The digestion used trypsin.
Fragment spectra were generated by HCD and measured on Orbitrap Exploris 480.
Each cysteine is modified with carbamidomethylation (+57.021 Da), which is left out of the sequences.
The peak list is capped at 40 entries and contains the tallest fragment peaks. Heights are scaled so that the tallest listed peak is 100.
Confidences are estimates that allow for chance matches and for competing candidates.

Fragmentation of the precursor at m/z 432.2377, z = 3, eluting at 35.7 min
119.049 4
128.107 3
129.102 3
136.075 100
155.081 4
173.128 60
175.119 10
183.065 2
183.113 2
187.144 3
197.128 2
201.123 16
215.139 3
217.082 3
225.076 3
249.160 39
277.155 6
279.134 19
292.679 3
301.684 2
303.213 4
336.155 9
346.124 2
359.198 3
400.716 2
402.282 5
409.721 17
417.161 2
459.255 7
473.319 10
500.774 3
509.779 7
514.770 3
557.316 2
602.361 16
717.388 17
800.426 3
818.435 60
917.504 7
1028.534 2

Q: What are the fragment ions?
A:
- y1, 175.119
- y2, 303.213
- y3, 402.282
- y4, 473.319
- y5, 602.361
- y5 2+, 301.684
- y6, 717.388
- y6 2+, 359.198
- y7, 818.435
- y7 2+, 409.721
- y8, 917.504
- y8 2+, 459.255
- y9 2+, 509.779
- b2, 277.155
- y5-H2O 2+, 292.679
- y7-H2O, 800.426
- y7-H2O 2+, 400.716
- y9-H2O 2+, 500.774
- y10-H2O 2+, 557.316
- a2, 249.160
- internal TV-CO, 173.128
- internal TV-H2O, 183.113
- internal LT-CO, 187.144
- internal LT-H2O, 197.128
- internal TV, 201.123
- internal LT, 215.139
- internal TD, 217.082
- internal TDE, 346.124
- internal TDEA, 417.161
- Imm-Y, 136.075

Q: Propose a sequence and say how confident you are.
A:
* YLTVTDEAVKR 0.99

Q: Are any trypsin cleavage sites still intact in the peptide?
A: Yes, 1; the enzyme did not cut after K10.

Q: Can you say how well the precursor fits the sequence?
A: The calculated m/z equals 432.2382; accordingly, the error equals -1.2 ppm.

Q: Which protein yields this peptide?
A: MATH domain-containing protein (HID58_031967, A0ABQ8BWT5, Brassica napus), residues 466 to 476; the same sequence is also encoded elsewhere (other genes: 3).